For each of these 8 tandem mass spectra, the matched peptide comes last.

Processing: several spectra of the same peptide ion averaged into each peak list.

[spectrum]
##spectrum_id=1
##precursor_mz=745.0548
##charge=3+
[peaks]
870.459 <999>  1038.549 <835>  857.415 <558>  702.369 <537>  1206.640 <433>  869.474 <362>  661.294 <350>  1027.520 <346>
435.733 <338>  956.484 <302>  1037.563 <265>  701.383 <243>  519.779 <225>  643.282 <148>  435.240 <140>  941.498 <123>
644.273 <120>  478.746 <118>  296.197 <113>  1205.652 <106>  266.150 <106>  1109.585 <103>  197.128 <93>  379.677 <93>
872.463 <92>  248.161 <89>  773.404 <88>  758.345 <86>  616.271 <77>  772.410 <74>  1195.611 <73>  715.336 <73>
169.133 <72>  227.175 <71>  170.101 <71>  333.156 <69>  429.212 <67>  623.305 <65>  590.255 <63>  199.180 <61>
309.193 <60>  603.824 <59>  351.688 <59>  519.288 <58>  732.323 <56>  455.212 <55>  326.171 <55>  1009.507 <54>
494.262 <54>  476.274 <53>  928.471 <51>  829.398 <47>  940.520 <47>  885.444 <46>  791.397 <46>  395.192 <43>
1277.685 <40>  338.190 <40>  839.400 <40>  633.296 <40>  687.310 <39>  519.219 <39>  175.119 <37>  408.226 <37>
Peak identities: 248.161 [y2 +TK], 476.274 [y4 +VQ(deam)], 702.369 [y6 +PE], 351.688 [y6^2+], 773.404 [y7 +A], 870.459 [y8 +P], 435.733 [y8^2+], 941.498 [y9 +A], 1038.549 [y10 +P], 519.779 [y10^2+], 1109.585 [y11 +A], 1206.640 [y12 +P], 603.824 [y12^2+], 1277.685 [y13 +A], 333.156 [b3 +FGQ], 519.219 [b5 +GE], 590.255 [b6 +A], 661.294 [b7 +A], 758.345 [b8 +P], 857.415 [b9 +V], 956.484 [b10 +V], 1027.520 [b11 +A], 1195.611 [b13 +PA], 643.282 [b7-H2O], 644.273 [b7-NH3], 839.400 [b9-H2O], 1009.507 [b11-H2O], 633.296 [a7], 169.133 [int(PV-CO)], 197.128 [int(PV)], 266.150 [int(PAP)], 296.197 [int(PVV)], 326.171 [int(PEV)], 395.192 [int(PAPE)], 455.212 [int(PEVQ(deam))], 494.262 [int(PAPEV)], 623.305 [int(PAPEVQ(deam))]
Candidates:
1. FGQGEAAPVVAPAPAPAPEVQ(deam)TK (prob. 99%)
Cleavages seen: 16 of 22
Organism: Escherichia coli
Stretches of unproven order: F1-Q3, G4-E5, P18-E19, V20-Q21, T22-K23

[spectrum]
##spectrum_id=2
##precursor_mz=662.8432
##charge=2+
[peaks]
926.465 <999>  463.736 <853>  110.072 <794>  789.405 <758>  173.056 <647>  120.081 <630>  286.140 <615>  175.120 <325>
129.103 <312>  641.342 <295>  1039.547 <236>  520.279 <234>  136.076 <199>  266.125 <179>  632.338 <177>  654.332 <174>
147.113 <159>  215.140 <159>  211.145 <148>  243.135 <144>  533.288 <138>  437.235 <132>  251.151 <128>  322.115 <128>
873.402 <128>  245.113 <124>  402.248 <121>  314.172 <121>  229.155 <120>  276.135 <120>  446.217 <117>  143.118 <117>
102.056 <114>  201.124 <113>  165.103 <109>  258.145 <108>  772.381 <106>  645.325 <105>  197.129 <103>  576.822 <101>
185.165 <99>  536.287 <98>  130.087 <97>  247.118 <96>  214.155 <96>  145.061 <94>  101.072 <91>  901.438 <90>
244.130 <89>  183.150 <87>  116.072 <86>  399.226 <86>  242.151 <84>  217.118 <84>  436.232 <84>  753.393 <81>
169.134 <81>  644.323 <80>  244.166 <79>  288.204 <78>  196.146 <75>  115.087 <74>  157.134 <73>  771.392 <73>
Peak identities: 175.120 [y1 +R], 288.204 [y2 +L], 402.248 [y4 +GG], 533.288 [y5 +M], 789.405 [y7 +QQ], 926.465 [y8 +H], 463.736 [y8^2+], 1039.547 [y9 +I], 520.279 [y9^2+], 576.822 [y10^2+ +I], 173.056 [b1 +(carb)-E], 286.140 [b2 +I], 399.226 [b3 +I], 536.287 [b4 +H], 644.323 [y6-NH3], 772.381 [y7-NH3], 145.061 [a1], 258.145 [a2], 654.332 [prec-NH3^2+], 251.151 [int(IH)], 266.125 [int(HQ)], 101.072 [imm Q], 102.056 [imm E], 110.072 [imm H]
Candidates:
1. (carb)-EIIHQQMGGLR (prob. 99%)
Cleavages seen: 8 of 10
Organism: Escherichia coli
Stretches of unproven order: none

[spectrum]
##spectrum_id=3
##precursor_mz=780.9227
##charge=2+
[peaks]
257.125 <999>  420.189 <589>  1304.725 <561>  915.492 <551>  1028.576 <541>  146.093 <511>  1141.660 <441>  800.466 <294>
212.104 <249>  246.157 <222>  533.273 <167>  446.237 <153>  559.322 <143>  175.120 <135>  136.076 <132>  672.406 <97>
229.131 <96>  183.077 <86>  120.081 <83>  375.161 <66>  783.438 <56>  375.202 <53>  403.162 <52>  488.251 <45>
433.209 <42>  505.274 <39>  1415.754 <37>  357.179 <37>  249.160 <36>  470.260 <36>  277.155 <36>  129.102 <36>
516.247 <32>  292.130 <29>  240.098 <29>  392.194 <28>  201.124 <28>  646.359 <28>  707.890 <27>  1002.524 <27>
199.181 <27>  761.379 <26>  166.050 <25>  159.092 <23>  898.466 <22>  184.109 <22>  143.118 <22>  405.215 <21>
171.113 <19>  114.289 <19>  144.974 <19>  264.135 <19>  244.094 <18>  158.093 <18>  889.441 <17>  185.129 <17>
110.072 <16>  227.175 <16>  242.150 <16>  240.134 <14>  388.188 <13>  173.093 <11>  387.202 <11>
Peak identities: 175.120 [y1 +R], 246.157 [y2 +A], 375.202 [y3 +E], 446.237 [y4 +A], 559.322 [y5 +L], 672.406 [y6 +L], 800.466 [y7 +Q], 915.492 [y8 +D], 1028.576 [y9 +I], 1141.660 [y10 +L], 1304.725 [y11 +Y], 257.125 [b2 +(cam)-AQ], 420.189 [b3 +Y], 533.273 [b4 +L], 646.359 [b5 +I], 761.379 [b6 +D], 889.441 [b7 +Q], 1002.524 [b8 +L], 158.093 [y1-NH3], 783.438 [y7-NH3], 898.466 [y8-NH3], 1415.754 [y12-NH3], 707.890 [y12-H2O^2+], 240.098 [b2-NH3], 403.162 [b3-NH3], 516.247 [b4-NH3], 229.131 [a2], 392.194 [a3], 505.274 [a4], 185.129 [int(LA)], 199.181 [int(LI-CO)], 227.175 [int(LI)], 242.150 [int(QL)], 244.094 [int(DQ)], 249.160 [int(YL-CO)], 264.135 [int(QY-CO)], 277.155 [int(YL)], 292.130 [int(QY)], 357.179 [int(IDQ)], 405.215 [int(QYL)], 470.260 [int(LIDQ)], 136.076 [imm Y]
Candidates:
1. (cam)-AQYLIDQLLAEAR (prob. 99%)
Cleavages seen: 11 of 12
Organism: Escherichia coli
Stretches of unproven order: A1-Q2

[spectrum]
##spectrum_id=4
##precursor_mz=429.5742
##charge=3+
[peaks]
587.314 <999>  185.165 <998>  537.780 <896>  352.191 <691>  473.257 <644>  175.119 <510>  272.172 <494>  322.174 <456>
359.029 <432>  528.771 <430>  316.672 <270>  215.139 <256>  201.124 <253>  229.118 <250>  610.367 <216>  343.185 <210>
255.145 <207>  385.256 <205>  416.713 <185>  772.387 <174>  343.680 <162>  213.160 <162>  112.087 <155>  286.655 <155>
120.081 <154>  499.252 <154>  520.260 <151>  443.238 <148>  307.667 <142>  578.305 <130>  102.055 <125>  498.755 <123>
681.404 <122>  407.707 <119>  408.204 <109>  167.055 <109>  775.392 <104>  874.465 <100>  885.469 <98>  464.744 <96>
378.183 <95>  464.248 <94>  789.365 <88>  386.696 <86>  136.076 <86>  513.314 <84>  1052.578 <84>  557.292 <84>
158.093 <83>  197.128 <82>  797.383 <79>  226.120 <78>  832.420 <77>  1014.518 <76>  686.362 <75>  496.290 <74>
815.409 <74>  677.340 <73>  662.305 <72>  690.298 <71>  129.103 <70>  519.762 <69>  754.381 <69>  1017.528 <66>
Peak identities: 175.119 [y1 +R], 272.172 [y2 +P], 385.256 [y3 +L], 513.314 [y4 +Q], 610.367 [y5 +P], 681.404 [y6 +A], 832.420 [y7 +E(na)], 416.713 [y7^2+], 473.257 [y8^2+ +L], 537.780 [y9^2+ +E], 587.314 [y10^2+ +V], 213.160 [b2 +IV], 677.340 [b6], 158.093 [y1-NH3], 255.145 [y2-NH3], 496.290 [y4-NH3], 815.409 [y7-NH3], 407.707 [y7-H2O^2+], 408.204 [y7-NH3^2+], 464.248 [y8-H2O^2+], 464.744 [y8-NH3^2+], 528.771 [y9-H2O^2+], 578.305 [y10-H2O^2+], 185.165 [a2], 201.124 [int(VE-CO)], 226.120 [int(PQ)], 229.118 [int(VE)], 102.055 [imm E], 112.087 [imm R-NH3]
Candidates:
1. IVELEAPQLPR with a sodium ion in place of a proton (+21.982 Da) (unlocalised) (prob. 99%)
Organism: Escherichia coli

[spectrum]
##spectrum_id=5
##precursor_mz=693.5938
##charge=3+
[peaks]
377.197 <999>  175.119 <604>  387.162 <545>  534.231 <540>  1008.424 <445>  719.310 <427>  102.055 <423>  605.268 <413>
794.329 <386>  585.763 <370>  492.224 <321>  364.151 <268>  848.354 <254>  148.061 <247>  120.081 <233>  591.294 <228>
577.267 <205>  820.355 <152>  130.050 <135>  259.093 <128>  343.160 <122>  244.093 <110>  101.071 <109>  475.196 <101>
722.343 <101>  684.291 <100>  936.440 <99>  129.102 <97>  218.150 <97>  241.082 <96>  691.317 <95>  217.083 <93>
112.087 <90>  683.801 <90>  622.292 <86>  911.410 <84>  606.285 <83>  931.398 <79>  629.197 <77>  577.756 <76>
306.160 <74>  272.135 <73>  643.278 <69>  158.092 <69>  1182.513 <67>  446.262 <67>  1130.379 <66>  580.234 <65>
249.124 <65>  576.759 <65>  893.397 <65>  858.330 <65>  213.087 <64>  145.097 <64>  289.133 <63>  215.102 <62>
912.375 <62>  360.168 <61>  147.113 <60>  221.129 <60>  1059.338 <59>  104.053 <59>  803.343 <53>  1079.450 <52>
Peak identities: 148.061 [y1 +E], 629.197 [y6], 1059.338 [y10], 1130.379 [y11 +A], 272.135 [b2 +RD], 387.162 [b3 +D], 534.231 [b4 +F], 605.268 [b5 +A], 719.310 [b6 +N], 848.354 [b7 +E], 858.330 [b16^2+], 130.050 [y1-H2O], 259.093 [y2-H2O], 931.398 [b8-H2O], 577.267 [a5], 691.317 [a6], 820.355 [a7], 102.055 [imm E], 112.087 [imm R-NH3], 120.081 [imm F]
Candidates:
1. RDDFANETADDAEAGDSEE and a sodium ion in place of a proton (+21.982 Da), position not fixed by the fragments (prob. 99%)
Organism: Escherichia coli

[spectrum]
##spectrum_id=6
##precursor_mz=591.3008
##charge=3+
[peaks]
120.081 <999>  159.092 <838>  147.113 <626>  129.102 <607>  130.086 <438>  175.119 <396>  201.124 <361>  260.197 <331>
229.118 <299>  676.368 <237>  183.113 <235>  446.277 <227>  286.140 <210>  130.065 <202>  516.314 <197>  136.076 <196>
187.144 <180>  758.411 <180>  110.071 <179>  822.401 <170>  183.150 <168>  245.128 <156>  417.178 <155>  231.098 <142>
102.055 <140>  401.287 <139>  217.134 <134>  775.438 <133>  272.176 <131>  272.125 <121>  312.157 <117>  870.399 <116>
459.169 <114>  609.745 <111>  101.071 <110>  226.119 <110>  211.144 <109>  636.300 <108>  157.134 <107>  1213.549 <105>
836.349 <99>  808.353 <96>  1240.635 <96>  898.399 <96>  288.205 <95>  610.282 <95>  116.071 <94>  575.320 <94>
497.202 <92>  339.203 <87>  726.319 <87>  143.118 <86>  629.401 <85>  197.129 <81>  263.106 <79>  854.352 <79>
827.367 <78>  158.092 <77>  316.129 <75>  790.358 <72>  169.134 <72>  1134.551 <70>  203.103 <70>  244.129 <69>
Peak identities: 147.113 [y1 +K], 260.197 [y2 +L], 446.277 [y3 +W], 575.320 [y4 +E], 676.368 [y5 +T], 775.438 [y6 +V], 1240.635 [y11], 229.118 [b2 +ID], 286.140 [b3 +G], 726.319 [b7], 827.367 [b8 +T], 898.399 [b9 +A], 129.102 [y1-H2O], 130.086 [y1-NH3], 758.411 [y6-NH3], 201.124 [a2], 870.399 [a9], 203.103 [int(TE-CO)], 231.098 [int(TE)], 272.125 [int(DGV)], 316.129 [int(EW)], 417.178 [int(TEW)], 102.055 [imm E], 120.081 [imm F], 159.092 [imm W]
Candidates:
1. IDGVFGDTAVVTEWLK with a sodium ion in place of a proton (+21.982 Da) (unlocalised) (prob. 99%)
Organism: Escherichia coli

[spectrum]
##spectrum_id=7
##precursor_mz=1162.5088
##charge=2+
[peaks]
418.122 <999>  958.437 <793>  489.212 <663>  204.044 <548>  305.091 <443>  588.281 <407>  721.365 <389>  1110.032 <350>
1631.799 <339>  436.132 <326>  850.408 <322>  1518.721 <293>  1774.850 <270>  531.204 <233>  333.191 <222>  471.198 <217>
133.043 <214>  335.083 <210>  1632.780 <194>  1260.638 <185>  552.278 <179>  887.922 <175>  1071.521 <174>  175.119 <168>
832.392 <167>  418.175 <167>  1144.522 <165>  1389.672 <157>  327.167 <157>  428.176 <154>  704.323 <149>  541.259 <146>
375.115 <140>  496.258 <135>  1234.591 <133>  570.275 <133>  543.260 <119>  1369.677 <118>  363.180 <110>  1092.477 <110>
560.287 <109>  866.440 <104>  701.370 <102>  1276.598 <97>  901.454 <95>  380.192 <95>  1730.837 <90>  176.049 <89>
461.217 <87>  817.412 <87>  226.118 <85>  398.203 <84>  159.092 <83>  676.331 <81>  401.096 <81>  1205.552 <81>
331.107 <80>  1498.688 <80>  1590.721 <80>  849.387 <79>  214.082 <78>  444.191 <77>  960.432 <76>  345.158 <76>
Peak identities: 175.119 [y1 +R], 363.180 [y3 +MG], 849.387 [y9], 1092.477 [y11 +DQ], 1205.552 [y12 +I], 1276.598 [y13 +A], 1590.721 [y15 +WQ], 960.432 [y10-NH3], 133.043 [imm C(cam)], 159.092 [imm W]
Candidates:
1. EALEMC(cam)WQAIDQGASGVDMGR (prob. 90%)
Cleavages seen: 7 of 20
Organism: Escherichia coli
Stretches of unproven order: E1-C6, W7-Q8, D11-Q12, G13-D18, M19-G20

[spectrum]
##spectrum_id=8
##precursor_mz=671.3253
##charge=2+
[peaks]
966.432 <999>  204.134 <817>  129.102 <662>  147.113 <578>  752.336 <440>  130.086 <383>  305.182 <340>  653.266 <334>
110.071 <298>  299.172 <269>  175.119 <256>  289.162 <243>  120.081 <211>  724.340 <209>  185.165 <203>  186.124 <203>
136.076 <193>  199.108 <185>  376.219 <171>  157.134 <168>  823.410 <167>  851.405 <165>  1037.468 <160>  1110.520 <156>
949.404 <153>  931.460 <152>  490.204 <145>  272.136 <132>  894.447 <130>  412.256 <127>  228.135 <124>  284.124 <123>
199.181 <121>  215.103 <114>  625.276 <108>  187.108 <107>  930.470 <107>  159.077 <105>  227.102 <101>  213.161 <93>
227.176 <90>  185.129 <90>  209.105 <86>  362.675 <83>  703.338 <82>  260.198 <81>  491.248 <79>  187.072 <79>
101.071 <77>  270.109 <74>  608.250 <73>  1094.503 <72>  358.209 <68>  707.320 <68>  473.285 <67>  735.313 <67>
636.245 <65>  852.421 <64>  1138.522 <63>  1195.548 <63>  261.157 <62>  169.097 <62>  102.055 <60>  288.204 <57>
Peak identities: 147.113 [y1 +K], 204.134 [y2 +G], 305.182 [y3 +T], 376.219 [y4 +A], 491.248 [y5 +D], 272.136 [b2 +RD], 490.204 [b3 +W(diox)], 653.266 [b4 +Y], 752.336 [b5 +V], 851.405 [b6 +V], 966.432 [b7 +D], 1037.468 [b8 +A], 1138.522 [b9 +T], 1195.548 [b10 +G], 129.102 [y1-H2O], 130.086 [y1-NH3], 186.124 [y2-H2O], 187.108 [y2-NH3], 358.209 [y4-H2O], 636.245 [b4-NH3], 735.313 [b5-NH3], 949.404 [b7-NH3], 625.276 [a4], 724.340 [a5], 823.410 [a6], 1110.520 [a9], 159.077 [int(TG)], 187.072 [int(DA)], 215.103 [int(VD)], 136.076 [imm Y], 852.421 [b6 iso1]
Candidates:
1. RDW(diox)YVVDATGK (prob. 99%)
Cleavages seen: 9 of 10
Organism: Escherichia coli
Stretches of unproven order: R1-D2

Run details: Species of origin: Escherichia coli. The spectra were recorded with HCD fragmentation.